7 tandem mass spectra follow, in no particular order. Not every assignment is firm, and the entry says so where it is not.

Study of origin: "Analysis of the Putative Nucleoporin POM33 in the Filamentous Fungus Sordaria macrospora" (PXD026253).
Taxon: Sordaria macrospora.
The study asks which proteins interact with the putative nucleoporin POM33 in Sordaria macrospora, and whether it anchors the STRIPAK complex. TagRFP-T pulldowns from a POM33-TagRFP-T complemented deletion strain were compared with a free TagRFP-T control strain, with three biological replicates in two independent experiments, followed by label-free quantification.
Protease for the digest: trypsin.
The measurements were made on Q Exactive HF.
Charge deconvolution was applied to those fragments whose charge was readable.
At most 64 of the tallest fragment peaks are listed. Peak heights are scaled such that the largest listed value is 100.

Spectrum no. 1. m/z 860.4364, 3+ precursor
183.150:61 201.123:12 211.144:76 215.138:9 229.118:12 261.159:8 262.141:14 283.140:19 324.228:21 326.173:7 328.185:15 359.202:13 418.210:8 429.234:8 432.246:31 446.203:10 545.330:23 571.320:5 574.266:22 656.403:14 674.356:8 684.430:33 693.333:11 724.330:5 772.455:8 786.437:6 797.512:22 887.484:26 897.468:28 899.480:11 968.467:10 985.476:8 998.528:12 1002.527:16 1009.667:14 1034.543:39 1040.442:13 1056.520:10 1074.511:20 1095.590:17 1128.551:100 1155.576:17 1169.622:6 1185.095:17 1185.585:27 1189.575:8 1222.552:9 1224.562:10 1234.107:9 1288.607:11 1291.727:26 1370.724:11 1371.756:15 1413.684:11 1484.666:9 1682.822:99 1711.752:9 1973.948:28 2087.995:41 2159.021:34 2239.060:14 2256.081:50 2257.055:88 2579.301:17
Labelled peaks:
1128.551  y20++
1682.822  y15+
211.144  b2+
183.150  a2+
2256.081  y20+
2087.995  y18+
2159.021  y19+
432.246  y4+
1973.948  y17+
897.468  b8+
545.330  y5+
574.266  int(PANYQ)
324.228  b3+
283.140  int(PAN)
2579.301  precursor+
1095.590  b10+
1185.095  y21++
262.141  y2+
2239.060  y20-NH3+
201.123  int(LD-CO)
229.118  int(LD)
1413.684  y12+
446.203  int(PANY)
1056.520  y9+
772.455  y7+
261.159  int(LF)
1169.622  y10+
Best match: LPLPANYQPTADELFDQVLGLDK with a sodium ion in place of a proton (+21.982 Da); the site is not settled (0.90)
Protein: Uncharacterized protein (SMACR_00137, A0A8S8ZMI0)
Taxon: Sordaria macrospora

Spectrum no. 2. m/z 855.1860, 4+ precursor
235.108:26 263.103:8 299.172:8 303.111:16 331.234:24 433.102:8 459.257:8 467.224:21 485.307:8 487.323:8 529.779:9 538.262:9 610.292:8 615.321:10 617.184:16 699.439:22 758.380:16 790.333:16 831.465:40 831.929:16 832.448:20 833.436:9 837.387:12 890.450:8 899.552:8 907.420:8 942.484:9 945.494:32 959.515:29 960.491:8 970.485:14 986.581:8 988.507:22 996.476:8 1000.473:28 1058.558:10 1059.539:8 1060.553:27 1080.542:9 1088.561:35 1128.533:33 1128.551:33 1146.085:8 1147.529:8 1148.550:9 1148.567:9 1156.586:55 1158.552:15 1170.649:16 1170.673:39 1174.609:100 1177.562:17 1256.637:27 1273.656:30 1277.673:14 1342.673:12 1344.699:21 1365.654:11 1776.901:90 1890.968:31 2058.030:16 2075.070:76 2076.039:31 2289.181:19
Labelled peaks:
1776.901  y15+
2075.070  y18+
1156.586  y10-NH3+
1088.561  y19++
1128.533  b10+
945.494  y16++
1000.473  b9+
235.108  a2+
2289.181  y20+
790.333  b7+
831.929  y14++
2058.030  y18-NH3+
1342.673  b12+
1058.558  y9+
615.321  y5+
263.103  b2+
299.172  int(GQL)
Best match: DFTTSHTPLQLTGQLNFTLQDSLSRPHSFK at M+1 (0.90)
Monoisotopic mass: 3415.7161 Da
Bonds covered: 11 of 29
Protein: Pyrimidine-specific carbamoyl phosphate synthase-aspartate carbamoyl transferase (SMACR_00930, A0A8S8ZWV7)
Taxon: Sordaria macrospora

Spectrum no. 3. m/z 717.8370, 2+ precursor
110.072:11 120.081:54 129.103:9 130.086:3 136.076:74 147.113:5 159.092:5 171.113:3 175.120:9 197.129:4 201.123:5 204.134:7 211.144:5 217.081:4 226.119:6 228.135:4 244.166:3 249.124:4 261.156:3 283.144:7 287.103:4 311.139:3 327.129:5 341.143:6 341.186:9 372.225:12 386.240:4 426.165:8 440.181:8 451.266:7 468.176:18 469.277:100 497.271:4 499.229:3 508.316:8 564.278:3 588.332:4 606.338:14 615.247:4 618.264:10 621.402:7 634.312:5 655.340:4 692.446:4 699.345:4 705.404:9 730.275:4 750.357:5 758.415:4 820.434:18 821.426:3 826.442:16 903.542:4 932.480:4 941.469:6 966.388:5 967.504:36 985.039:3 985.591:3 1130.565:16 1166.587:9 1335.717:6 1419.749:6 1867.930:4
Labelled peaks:
469.277  y5+
136.076  imm Y
120.081  imm F
967.504  y9+
468.176  b3+
820.434  y8+
1130.565  y10+
606.338  y6+
372.225  y4+
110.072  imm H
705.404  y7+
129.103  y1-H2O+
440.181  a3+
426.165  int(YFD)
204.134  y2+
283.144  int(FY-CO)
226.119  int(PAG)
147.113  y1+
615.247  b4+
287.103  b2-H2O+
730.275  b5+
130.086  y1-NH3+
311.139  int(FY)
499.229  int(FDVH)
Best match: (fo)-EFYFDVHPPAGK (0.85)
Monoisotopic mass: 1433.6616 Da
Precursor error: -1.5 ppm
Bonds covered: 9 of 11
Protein: Dolichyl-phosphate-mannose--protein mannosyltransferase (SMACR_02375, A0A8S8ZR10)
Taxon: Sordaria macrospora

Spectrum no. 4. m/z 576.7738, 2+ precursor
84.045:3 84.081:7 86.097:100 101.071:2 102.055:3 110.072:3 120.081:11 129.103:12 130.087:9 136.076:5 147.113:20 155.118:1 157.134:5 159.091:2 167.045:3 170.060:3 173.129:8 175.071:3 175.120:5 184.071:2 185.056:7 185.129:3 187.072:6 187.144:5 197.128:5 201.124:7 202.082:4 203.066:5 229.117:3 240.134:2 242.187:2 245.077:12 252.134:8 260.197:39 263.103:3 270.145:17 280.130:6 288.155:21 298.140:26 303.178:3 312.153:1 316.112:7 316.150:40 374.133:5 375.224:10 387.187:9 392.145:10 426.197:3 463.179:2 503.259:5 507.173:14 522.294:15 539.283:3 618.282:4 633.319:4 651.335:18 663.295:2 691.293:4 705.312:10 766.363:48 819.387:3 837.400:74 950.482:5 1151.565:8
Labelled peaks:
86.097  imm L/I
837.400  y7+
766.363  y6+
316.150  b3+
260.197  y2+
298.140  b3-H2O+
288.155  a3+
147.113  y1+
651.335  y5+
522.294  y4+
507.173  int(DEFD)
245.077  int(DE)
129.103  y1-H2O+
120.081  imm F
392.145  int(DEF)
375.224  y3+
130.087  y1-NH3+
387.187  b4+
173.129  int(SL-CO)
316.112  int(ADE)
84.081  imm K-NH3
185.056  b2-H2O+
201.124  int(SL)
187.072  int(AD)
203.066  b2+
157.134  int(LA-CO)
950.482  y8+
374.133  int(DEF-H2O)
633.319  y5-H2O+
84.045  imm E-H2O
263.103  int(FD)
229.117  int(DI)
175.071  a2+
819.387  y7-H2O+
102.055  imm E
185.129  int(LA)
242.187  y2-H2O+
463.179  int(ADEF)
Best match: (fo)-SSLADEFDIK (0.75); or S(fo)SLADEFDIK (0.05); or SS(fo)LADEFDIK (0.05)
Protein: Major facilitator superfamily (MFS) profile domain-containing protein (SMACR_12747, A0A8S8ZWR1)
Taxon: Sordaria macrospora

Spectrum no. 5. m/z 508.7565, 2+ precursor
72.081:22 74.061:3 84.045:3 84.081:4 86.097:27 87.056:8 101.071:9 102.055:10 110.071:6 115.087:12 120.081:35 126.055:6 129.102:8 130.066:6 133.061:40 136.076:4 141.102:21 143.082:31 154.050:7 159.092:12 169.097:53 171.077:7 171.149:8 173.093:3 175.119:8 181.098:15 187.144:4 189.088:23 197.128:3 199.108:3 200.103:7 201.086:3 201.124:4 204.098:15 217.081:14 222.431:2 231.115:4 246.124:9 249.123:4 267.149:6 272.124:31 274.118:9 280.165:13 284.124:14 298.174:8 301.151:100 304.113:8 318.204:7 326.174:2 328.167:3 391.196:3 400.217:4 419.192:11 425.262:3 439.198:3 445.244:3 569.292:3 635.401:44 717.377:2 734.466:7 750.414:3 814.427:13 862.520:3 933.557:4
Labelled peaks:
301.151  y3+
169.097  int(PA)
133.061  y1+
120.081  imm F
143.082  b2+
272.124  b3+
72.081  imm V
141.102  int(PA-CO)
204.098  y2+
181.098  int(PT-H2O)
284.124  y3-NH3+
280.165  int(PTV-H2O)
115.087  a2+
419.192  b4+
102.055  imm E
87.056  imm N
298.174  int(PTV)
400.217  y4+
201.124  int(TV)
199.108  int(PT)
84.045  imm E-H2O
74.061  imm T
391.196  a4+
173.093  int(AE-CO)
197.128  int(VP)
445.244  int(FPTV)
201.086  int(AE)
Best match: AAEFPTVPAN (0.99)
Monoisotopic mass: 1015.4975 Da
Precursor error: +1.0 ppm
Bonds covered: 7 of 9
Protein: sphingolipid C(9)-methyltransferase (SMACR_02133, A0A8S8ZW78)
Taxon: Sordaria macrospora

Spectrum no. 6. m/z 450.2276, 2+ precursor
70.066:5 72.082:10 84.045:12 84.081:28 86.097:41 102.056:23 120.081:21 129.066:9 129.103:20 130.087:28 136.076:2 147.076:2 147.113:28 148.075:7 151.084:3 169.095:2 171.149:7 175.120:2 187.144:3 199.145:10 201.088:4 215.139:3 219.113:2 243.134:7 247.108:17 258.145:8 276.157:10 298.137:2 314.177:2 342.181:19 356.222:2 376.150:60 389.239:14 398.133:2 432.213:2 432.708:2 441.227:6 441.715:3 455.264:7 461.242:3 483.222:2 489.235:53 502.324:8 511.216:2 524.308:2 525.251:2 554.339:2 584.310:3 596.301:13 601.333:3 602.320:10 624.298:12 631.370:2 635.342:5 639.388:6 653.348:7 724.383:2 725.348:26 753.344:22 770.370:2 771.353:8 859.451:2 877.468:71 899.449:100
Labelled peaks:
899.449  precursor+
86.097  imm L/I
147.113  y1+
130.087  y1-NH3+
84.081  imm K-NH3
725.348  a6+
102.056  a1+
753.344  b6+
120.081  imm F
129.103  y1-H2O+
84.045  imm E-H2O
624.298  b5+
276.157  y2+
258.145  y2-H2O+
243.134  b2+
441.227  precursor-H2O++
441.715  precursor-NH3++
215.139  a2+
461.242  b4+
511.216  int(AFYE)
136.076  imm Y
314.177  b3+
Best match: (fo)-TLAFYEK (0.75)

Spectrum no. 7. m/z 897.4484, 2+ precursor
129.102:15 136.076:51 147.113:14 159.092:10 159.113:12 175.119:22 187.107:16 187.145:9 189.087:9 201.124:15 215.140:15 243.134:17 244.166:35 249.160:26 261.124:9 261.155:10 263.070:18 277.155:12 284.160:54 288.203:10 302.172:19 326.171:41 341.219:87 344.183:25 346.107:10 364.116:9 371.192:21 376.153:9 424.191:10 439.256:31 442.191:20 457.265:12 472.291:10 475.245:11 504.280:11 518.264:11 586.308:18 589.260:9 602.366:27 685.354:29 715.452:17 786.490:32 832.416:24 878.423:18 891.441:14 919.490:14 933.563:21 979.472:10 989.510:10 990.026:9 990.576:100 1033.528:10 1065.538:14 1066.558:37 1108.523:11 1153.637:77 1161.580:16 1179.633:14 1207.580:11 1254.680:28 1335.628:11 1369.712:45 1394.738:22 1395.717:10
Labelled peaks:
990.576  y9+
1153.637  y10+
136.076  imm Y
1369.712  y12+
786.490  y7+
685.354  y12++
1254.680  y11+
602.366  y5+
249.160  a2+
175.119  y1+
933.563  y8+
715.452  y6+
277.155  b2+
346.107  int(M(ox)DT-H2O)
424.191  b3+
376.153  int(LM(ox)D)
364.116  int(M(ox)DT)
Best match: YLM(ox)DTYGFAITNIVR at M+1 (0.99)
Monoisotopic mass: 1791.8866 Da
Bonds covered: 10 of 14
Protein: Fatty acid synthase subunit beta (SMACR_00840, A0A8S8ZKQ6)
Taxon: Sordaria macrospora